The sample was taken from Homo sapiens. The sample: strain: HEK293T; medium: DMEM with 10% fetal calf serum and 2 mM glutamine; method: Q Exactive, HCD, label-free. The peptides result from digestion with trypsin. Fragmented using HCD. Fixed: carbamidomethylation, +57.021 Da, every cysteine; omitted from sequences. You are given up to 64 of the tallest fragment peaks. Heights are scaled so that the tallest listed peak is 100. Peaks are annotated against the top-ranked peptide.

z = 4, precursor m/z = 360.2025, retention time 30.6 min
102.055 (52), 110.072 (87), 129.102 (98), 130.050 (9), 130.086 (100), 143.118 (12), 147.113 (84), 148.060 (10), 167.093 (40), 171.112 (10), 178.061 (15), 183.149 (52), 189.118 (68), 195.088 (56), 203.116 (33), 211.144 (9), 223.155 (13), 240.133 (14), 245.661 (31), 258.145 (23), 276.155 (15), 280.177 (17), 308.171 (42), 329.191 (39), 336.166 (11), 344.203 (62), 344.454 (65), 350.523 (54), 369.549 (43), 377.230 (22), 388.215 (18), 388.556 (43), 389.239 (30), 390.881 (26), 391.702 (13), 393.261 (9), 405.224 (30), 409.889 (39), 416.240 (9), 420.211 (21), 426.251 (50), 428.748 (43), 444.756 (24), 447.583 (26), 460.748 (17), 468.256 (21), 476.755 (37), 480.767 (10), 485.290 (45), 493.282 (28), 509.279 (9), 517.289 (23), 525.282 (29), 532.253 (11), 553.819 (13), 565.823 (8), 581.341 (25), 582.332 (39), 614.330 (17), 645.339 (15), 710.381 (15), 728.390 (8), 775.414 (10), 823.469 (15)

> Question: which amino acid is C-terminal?
It is lysine (K).

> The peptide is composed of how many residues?
Number of residues: 12.

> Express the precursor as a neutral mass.
It is 1436.781 Da, since (m/z − 1.00728) × 4 gives that value.

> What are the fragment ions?
147.113 = y1 +K, 276.155 = y2 +E, 389.239 = y3 +L, 460.748 = y7^2+, 517.289 = y8^2+ +I, 390.881 = y9^3+ +H, 614.330 = y10^2+ +G, 409.889 = y10^3+, 447.583 = y11^3+ +L, 211.144 = b2 +PL, 405.224 = b4 +GH, 203.116 = b4^2+, 525.282 = b9^2+, 350.523 = b9^3+, 388.215 = b10^3+ +L, 129.102 = y1-H2O, 130.086 = y1-NH3, 258.145 = y2-H2O, 428.748 = y7-CH4SO^2+, 485.290 = y8-CH4SO^2+, 582.332 = y10-CH4SO^2+, 183.149 = a2, 377.230 = a4, 344.203 = parent-CH4SO^4+, 308.171 = int. LGH, 532.253 = int. M[+15.9949]RLD, 102.055 = imm. E, 110.072 = imm. H, 344.454 = parent-CH4SO^4+ 13C

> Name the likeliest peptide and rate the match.
- PLGHIM[+15.9949]RLDLEK, probability 0.99

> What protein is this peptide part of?
Prolyl hydroxylase EGLN3 (EGLN3, Q9H6Z9), residues 2 to 13.

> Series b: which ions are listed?
b2, b4, b9 and b10.

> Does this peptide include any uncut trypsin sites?
Total missed: 1 (after R7).

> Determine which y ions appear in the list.
y1, y2, y3, y7, y8, y9, y10 and y11.